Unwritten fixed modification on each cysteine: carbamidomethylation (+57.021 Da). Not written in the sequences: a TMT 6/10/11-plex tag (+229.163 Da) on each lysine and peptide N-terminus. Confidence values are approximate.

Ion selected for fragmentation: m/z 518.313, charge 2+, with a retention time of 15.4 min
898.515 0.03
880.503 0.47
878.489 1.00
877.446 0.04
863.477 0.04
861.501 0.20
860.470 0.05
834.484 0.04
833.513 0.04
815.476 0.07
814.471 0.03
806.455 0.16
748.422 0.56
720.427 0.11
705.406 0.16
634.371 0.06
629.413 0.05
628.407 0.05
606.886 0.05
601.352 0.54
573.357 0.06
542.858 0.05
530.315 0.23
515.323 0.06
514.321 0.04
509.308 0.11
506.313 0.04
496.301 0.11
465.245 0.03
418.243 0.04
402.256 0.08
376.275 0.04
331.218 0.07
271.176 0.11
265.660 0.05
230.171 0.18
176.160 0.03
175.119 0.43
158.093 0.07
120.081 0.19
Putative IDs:
- TAQAFLR, 99%
Mods: only the fixed ones; Formula: C44[13C]4H79N12[15N]O12; Bond coverage: 6 of 6; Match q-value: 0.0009; Source protein: MPN domain-containing protein (CHLRE_01g016050v5, A0A2K3E5Q8); Organism: Chlamydomonas reinhardtii; Order not shown by the fragments: none
What each peak is: 175.119 y1 | 506.313 y4 | 634.371 y5 | 705.406 y6 | 331.218 b1 | 402.256 b2 | 530.315 b3 | 601.352 b4 | 748.422 b5 | 861.501 b6 | 158.093 y1-NH3 | 271.176 y2-NH3 | 418.243 y3-NH3 | 573.357 a4 | 720.427 a5 | 833.513 a6 | 509.308 prec-H2O^2 | 120.081 immonium F | 230.171 intact tag

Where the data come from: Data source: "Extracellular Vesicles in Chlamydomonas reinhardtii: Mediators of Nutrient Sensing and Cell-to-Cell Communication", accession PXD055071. Material from Chlamydomonas reinhardtii was analysed. The sample: material: extracellular vesicles from culture medium. Proteins were proteolysed with trypsin. Spectra were recorded on Orbitrap Fusion using HCD fragmentation.